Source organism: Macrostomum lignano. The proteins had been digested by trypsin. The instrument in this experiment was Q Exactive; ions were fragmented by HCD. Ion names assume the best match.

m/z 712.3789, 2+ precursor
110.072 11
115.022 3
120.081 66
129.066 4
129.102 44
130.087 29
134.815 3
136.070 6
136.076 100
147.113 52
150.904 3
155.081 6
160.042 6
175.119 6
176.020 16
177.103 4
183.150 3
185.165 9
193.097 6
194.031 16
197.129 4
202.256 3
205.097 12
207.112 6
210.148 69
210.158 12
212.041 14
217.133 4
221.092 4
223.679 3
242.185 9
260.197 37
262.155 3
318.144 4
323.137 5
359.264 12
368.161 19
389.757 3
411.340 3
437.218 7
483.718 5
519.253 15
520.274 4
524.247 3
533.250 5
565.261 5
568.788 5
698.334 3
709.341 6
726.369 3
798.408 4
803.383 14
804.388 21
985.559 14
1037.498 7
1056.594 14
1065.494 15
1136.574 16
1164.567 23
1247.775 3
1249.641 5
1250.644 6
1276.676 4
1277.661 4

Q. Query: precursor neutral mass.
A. Mass (neutral) 1422.743 Da, computed as (m/z − 1.00728) × 2.

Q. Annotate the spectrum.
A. 147.113 [y1+ +K]; 260.197 [y2+ +L]; 359.264 [y3+ +V]; 985.559 [y9+]; 1056.594 [y10+ +A]; 1276.676 [y12+ +GY]; 205.097 [b2+ +FG]; 368.161 [b3+ +Y]; 709.341 [b7+]; 483.718 [b9++ +PC[+57.0215]]; 1065.494 [b10+ +V]; 533.250 [b10++]; 1164.567 [b11+ +V]; 1277.661 [b12+ +L]; 129.102 [y1-H2O+]; 130.087 [y1-NH3+]; 242.185 [y2-H2O+]; 524.247 [b10-H2O++]; 177.103 [a2+]; 1037.498 [a10+]; 1136.574 [a11+]; 129.066 [int AG]; 193.097 [int GY-CO]; 221.092 [int GY]; 120.081 [immonium F]; 136.076 [immonium Y]

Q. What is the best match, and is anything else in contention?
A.
* FGYAGGRPC[+57.0215]VVLK | high, 99%

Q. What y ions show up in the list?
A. y1, y2, y3, y9, y10 and y12.

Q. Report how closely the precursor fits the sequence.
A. The theoretical m/z is 712.3794, which gives an error of -0.7 ppm.

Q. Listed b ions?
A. b2, b3, b7, b9, b10, b11 and b12.